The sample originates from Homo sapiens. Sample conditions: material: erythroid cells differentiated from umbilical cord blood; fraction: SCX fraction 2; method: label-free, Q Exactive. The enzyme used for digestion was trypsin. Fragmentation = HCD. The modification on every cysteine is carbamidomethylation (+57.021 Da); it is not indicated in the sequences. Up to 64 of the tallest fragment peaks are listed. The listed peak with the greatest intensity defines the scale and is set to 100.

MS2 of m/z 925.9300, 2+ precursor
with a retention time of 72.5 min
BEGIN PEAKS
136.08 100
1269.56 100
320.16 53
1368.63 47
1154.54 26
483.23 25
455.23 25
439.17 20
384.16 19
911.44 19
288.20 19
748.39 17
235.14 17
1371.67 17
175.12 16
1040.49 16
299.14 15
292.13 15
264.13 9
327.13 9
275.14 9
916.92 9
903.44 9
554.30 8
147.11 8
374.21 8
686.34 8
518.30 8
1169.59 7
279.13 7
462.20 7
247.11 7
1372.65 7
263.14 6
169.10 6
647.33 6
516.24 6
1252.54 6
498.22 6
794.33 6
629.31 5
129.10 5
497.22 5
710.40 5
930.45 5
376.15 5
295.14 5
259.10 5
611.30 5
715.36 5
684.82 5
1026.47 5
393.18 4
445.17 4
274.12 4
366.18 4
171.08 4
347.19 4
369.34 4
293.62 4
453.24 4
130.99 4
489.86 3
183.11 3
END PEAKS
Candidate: VGYYVN(deam)NEYTETELR
P(correct): 98%
Monoisotopic mass: 1849.8370 Da
Matched intensity: 69%
Backbone bonds with an ion: 11 of 14
Protein: Histone chaperone ASF1A (ASF1A, Q9Y294)
Location: 109-123
Organism: Homo sapiens
Measured neutral mass: 1849.845 Da
Order not shown by the fragments: V1-Y3, T12-E13
Marked peaks: a2 129.10, Imm-Y 136.08, y1 175.12, internal-YV-CO 235.14, internal-YV 263.14, y2 288.20, internal-YY-CO 299.14, b3 320.16, internal-YY 327.13, internal-GYY 384.16, a4 455.23, b4 483.23, y4 518.30, y5-H2O 629.31, y5 647.33, y11^2+ 684.82, y6 748.39, b7-NH3 794.33, y7 911.44, p-H2O^2+ 916.92, y8 1040.49, y9 1154.54, y10-NH3 1252.54, y10 1269.56, y11 1368.63